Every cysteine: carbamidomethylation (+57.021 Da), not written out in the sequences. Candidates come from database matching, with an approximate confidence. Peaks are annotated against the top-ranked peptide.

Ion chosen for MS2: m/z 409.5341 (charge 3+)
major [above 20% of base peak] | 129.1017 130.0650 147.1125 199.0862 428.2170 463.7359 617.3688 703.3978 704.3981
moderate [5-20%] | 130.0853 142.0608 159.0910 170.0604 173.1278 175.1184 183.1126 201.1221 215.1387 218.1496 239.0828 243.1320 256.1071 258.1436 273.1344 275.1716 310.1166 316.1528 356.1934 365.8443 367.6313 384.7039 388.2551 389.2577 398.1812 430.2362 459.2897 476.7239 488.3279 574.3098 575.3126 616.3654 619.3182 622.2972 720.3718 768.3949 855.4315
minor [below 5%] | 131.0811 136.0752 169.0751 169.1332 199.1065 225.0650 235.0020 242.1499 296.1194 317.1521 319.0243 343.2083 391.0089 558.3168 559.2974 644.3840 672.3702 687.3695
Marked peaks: 147.1125: y1, 218.1496: y2, 459.2897: y4, 574.3098: y5, 356.1934: y6(2+), 768.3949: y7, 384.7039: y7(2+), 855.4315: y8, 428.2170: y8(2+), 463.7359: y9(2+), 129.1017: y1-H2O, 130.0853: y1-NH3, 201.1221: y2-NH3, 273.1344: a2, 159.0910: Imm-W
Top candidate: NWASGHDLQAK, 99%
Formula: C53H79N17O17
Calculated mass: 1225.5840 Da
Explained intensity: 32%
Measured neutral mass: 1225.580 Da

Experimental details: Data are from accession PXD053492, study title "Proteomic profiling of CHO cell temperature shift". The sample was obtained from Cricetulus griseus. Sample details: strain: CHO-K1 (monoclonal antibody producing); material: cells; medium: SFM-II; treatment: temperature shift to 31 °C. Proteins were cut into peptides with trypsin. Recorded with HCD fragmentation (instrument: Orbitrap Eclipse).